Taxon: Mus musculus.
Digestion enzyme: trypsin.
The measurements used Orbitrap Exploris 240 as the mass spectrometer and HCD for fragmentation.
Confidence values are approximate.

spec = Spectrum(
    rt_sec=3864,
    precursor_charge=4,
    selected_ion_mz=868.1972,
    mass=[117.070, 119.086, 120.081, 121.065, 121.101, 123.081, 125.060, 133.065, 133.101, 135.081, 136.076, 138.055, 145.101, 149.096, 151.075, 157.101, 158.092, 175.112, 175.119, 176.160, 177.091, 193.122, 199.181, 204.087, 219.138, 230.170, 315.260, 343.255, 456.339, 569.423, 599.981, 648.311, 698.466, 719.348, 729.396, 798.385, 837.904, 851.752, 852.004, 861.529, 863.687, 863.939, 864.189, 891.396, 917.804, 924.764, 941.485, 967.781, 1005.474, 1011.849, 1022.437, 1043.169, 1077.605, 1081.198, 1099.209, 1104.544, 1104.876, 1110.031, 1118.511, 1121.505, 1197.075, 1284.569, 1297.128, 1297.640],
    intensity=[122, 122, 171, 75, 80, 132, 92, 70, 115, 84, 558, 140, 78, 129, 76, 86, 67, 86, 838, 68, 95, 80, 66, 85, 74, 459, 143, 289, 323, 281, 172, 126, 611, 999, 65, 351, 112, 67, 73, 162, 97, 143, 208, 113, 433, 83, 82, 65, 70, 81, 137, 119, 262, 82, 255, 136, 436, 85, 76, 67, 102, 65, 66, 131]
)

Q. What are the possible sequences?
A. [TMT6plex]-LLLEYTDSSYEEK[TMT6plex]RYVMGDAPNFDR
Assignment confidence: 99%

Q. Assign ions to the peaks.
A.
| m/z | ion |
|---|---|
| 175.119 | y1 |
| 648.311 | y5 |
| 719.348 | y6 |
| 891.396 | y8 |
| 1022.437 | y9 |
| 1121.505 | y10 |
| 1284.569 | y11 |
| 599.981 | y13+++ |
| 1197.075 | y18++ |
| 798.385 | y18+++ |
| 924.764 | y21+++ |
| 967.781 | y22+++ |
| 1005.474 | y23+++ |
| 1043.169 | y24+++ |
| 343.255 | b1 |
| 456.339 | b2 |
| 569.423 | b3 |
| 698.466 | b4 |
| 861.529 | b5 |
| 1077.605 | b7 |
| 729.396 | b14+++ |
| 917.804 | b19+++ |
| 941.485 | b20+++ |
| 1011.849 | b22+++ |
| 1099.209 | b24+++ |
| 158.092 | y1-NH3 |
| 315.260 | a1 |
| 863.687 | prec-H2O++++ |
| 863.939 | prec-NH3++++ |
| 120.081 | imm. F |
| 136.076 | imm. Y |
| 230.170 | intact tag |
| 864.189 | prec-NH3++++ iso1 |

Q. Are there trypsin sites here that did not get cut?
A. The missed-cleavage count is 2, with no cut after K13 and R14.